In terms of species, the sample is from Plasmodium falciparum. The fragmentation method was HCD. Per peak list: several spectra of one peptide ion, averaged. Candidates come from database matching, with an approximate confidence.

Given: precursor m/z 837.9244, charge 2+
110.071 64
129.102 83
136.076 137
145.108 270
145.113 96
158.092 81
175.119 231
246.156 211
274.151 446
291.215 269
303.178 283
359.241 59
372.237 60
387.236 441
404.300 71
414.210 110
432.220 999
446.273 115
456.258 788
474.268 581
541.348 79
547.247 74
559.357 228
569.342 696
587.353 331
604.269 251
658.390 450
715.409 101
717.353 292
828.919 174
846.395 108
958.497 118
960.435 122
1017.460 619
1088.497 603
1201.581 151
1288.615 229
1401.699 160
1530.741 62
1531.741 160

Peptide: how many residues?
Length: 15 residues.

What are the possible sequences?
[+144.1021]-ELSLAGNELGDEGAR
Match probability: 99%

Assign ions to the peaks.
y4 432.220 | b3-H2O 456.258 | b4-H2O 569.342 | y10 1017.460 | y11 1088.497 | b3 474.268 | b5 658.390 | b1 274.151 | b2 387.236 | b4 587.353 | y7 717.353 | y3 303.178 | cleaved tag 145.108 | y6 604.269 | y1 175.119 | y13 1288.615 | a4 559.357 | y2 246.156 | parent-H2O++ 828.919 | y14 1401.699 | y12 1201.581 | y9 960.435 | b8 958.497 | a3 446.273 | y4-H2O 414.210 | y8 846.395 | b6 715.409 | y1-NH3 158.092 | y5 547.247 | a2 359.241